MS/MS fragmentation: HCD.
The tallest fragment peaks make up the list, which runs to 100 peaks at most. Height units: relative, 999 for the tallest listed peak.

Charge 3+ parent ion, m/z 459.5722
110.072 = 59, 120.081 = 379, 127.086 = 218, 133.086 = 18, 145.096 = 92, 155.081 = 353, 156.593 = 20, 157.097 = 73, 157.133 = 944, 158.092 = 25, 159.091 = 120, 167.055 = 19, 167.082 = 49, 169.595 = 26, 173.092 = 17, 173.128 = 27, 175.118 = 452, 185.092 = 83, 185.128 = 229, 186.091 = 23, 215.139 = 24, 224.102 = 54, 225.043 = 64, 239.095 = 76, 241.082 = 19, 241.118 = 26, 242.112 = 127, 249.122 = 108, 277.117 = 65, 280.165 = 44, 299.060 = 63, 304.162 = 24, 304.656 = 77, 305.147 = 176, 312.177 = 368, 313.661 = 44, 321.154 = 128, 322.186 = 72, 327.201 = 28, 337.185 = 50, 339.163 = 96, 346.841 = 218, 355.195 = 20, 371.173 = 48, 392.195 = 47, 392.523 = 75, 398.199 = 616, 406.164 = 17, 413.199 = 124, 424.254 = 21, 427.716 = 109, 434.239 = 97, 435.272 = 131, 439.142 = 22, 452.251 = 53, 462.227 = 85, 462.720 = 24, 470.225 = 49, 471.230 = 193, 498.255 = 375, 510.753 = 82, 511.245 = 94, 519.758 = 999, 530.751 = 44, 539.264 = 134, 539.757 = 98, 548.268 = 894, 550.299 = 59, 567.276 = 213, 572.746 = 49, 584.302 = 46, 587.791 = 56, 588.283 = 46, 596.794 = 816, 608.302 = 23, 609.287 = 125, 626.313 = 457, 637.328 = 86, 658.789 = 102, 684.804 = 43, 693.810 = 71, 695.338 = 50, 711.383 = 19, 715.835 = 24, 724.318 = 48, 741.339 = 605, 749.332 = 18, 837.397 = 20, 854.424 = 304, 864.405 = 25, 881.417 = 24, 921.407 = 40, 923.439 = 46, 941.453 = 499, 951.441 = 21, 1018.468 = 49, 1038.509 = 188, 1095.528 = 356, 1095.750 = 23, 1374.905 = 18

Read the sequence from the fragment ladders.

A neutral mass of 1375.695 Da follows from the precursor at m/z 459.5722 with charge 3+.

The y ions, taken from the C-terminus, build up from water plus a proton (19.018):
y1 175.118: +156.100 = R
y2 312.177: +137.059 = H
y3 498.255: +186.078 = W
y4 626.313: +128.058 = Q
y5 741.339: +115.026 = D
y6 854.424: +113.085 = L/I
y7 941.453: +87.029 = S
y8 1038.509: +97.056 = P
y9 1095.528: +57.019 = G
Remainder from the last y ion to MH+: 281.17 = residues left unassigned

So far the sequence reads <281.17>GPSLDQWHR, with masses in place of the unread parts. Leu and Ile weigh the same, so both are written L.

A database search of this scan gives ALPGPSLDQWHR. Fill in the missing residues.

281.17: ALP, 281.174 by calculation
The peptide's calculated mass is 1375.700 Da.

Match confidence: 0.99
Identified fragments: 110.072 imm(H) | 127.086 internal-PG-CO | 155.081 internal-PG | 156.593 y2^2 | 157.097 internal-PS-CO | 157.133 a2 | 158.092 y1-NH3 | 159.091 imm(W) | 167.082 internal-PS-H2O | 175.118 y1 | 185.092 internal-PS | 185.128 b2 | 224.102 internal-GPS-H2O | 241.118 y3-NH3^2 | 242.112 internal-GPS | 305.147 y4-NH3^2 | 312.177 y2 | 313.661 y4^2 | 339.163 internal-PGPS | 355.195 internal-GPSL | 371.173 y5^2 | 398.199 y10^3 | 413.199 internal-PSLD | 427.716 y6^2 | 452.251 internal-PGPSL | 462.227 y7-H2O^2 | 462.720 y7-NH3^2 | 471.230 y7^2 | 498.255 y3 | 510.753 y8-H2O^2 | 511.245 y8-NH3^2 | 519.758 y8^2 | 539.264 y9-H2O^2 | 539.757 y9-NH3^2 | 548.268 y9^2 | 567.276 internal-PGPSLD | 587.791 y10-H2O^2 | 588.283 y10-NH3^2 | 596.794 y10^2 | 608.302 y4-H2O | 609.287 y4-NH3 | 626.313 y4 | 724.318 y5-NH3 | 741.339 y5 | 837.397 y6-NH3 | 854.424 y6 | 923.439 y7-H2O | 941.453 y7 | 1038.509 y8 | 1095.528 y9